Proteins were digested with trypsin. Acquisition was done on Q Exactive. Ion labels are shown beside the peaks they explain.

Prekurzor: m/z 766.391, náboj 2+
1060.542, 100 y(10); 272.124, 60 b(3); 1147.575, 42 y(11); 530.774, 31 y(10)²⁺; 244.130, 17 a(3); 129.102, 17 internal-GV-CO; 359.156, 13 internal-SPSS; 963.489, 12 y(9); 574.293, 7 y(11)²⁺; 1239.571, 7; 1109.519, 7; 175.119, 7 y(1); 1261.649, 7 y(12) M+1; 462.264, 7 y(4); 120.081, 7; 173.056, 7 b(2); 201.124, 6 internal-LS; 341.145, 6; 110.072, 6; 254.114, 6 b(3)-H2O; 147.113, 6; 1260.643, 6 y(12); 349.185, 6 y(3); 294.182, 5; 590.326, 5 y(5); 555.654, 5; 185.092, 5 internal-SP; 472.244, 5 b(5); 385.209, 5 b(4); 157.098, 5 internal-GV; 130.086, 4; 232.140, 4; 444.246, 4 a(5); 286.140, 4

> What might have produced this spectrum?
DGVLSPSSQAQLSSR - 99%

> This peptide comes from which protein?
Ubiquitin-conjugating enzyme E2 variant 3 (Uevld, Q3U1V6), residues 361 to 375.